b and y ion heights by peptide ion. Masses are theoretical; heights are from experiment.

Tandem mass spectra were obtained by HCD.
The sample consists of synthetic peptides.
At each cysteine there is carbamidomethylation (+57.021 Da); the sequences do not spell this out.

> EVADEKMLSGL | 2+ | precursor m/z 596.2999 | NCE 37
picco 132.102: 1.000 y1
picco 189.123: 0.620 y2
picco 229.118: 0.380 b2
picco 276.155: 0.210 y3
picco 300.155: 0.080 b3
picco 389.239: 0.050 y4
picco 415.182: 0.030 b4
picco 520.280: 0.040 y5
picco 544.225: 0.020 b5
picco 648.375: 0.220 y6
picco 777.417: 0.160 y7
picco 803.360: 0.060 b7
picco 892.444: 0.090 y8
picco 963.482: 0.140 y9

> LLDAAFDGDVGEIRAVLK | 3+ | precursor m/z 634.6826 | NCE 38
picco 147.113: 0.390 y1
picco 227.175: 0.510 b2
picco 260.197: 0.360 y2
picco 342.202: 0.510 b3
picco 350.247: 0.020 y6²⁺
picco 359.265: 0.040 y3
picco 413.239: 0.060 b4
picco 430.302: 0.070 y4
picco 443.279: 0.040 y8²⁺
picco 484.277: 0.020 b5
picco 492.814: 0.220 y9²⁺
picco 550.327: 0.020 y10²⁺
picco 578.838: 0.310 y11²⁺
picco 586.404: 0.150 y5
picco 636.351: 0.190 y12²⁺
picco 699.488: 0.400 y6
picco 709.886: 0.280 y13²⁺
picco 745.404: 0.160 y14²⁺
picco 780.923: 0.070 y15²⁺
picco 828.530: 0.120 y7
picco 838.436: 0.120 y16²⁺
picco 885.552: 1.000 y8
picco 984.620: 0.590 y9
picco 1099.647: 0.150 y10
picco 1156.668: 0.540 y11
picco 1271.695: 0.520 y12
picco 1418.764: 0.150 y13
picco 1489.801: 0.040 y14

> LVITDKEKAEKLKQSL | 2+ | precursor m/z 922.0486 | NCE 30
picco 213.160: 0.920 b2
picco 475.287: 0.560 y4
picco 651.393: 0.330 y11²⁺
picco 684.909: 0.210 b12²⁺
picco 716.466: 0.310 y6
picco 748.956: 0.510 b13²⁺
picco 759.430: 0.350 y13²⁺
picco 799.456: 0.250 b7
picco 812.985: 1.000 b14²⁺
picco 815.972: 0.630 y14²⁺
picco 856.501: 0.660 b15²⁺
picco 865.507: 0.640 y15²⁺
picco 916.546: 0.320 y8
picco 998.588: 0.300 b9
picco 1044.641: 0.370 y9
picco 1173.684: 0.330 y10
picco 1301.779: 0.190 y11
picco 1368.810: 0.200 b12
picco 1496.905: 0.220 b13

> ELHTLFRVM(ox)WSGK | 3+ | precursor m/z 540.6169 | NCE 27
picco 147.113: 0.104 y1
picco 204.134: 0.065 y2
picco 243.134: 0.104 b2
picco 291.166: 0.026 y3
picco 362.178: 0.195 y6²⁺
picco 380.193: 0.234 b3
picco 440.229: 0.065 y7²⁺
picco 449.251: 0.013 b7²⁺
picco 477.246: 0.039 y4
picco 481.241: 0.052 b4
picco 513.763: 0.182 y8²⁺
picco 570.305: 0.312 y9²⁺
picco 572.303: 0.026 b9²⁺
picco 594.325: 0.026 b5
picco 620.829: 1.000 y10²⁺
picco 624.281: 0.013 y5
picco 665.342: 0.013 b10²⁺
picco 689.358: 0.740 y11²⁺
picco 708.858: 0.026 b11²⁺
picco 737.369: 0.117 b12²⁺
picco 745.900: 0.026 y12²⁺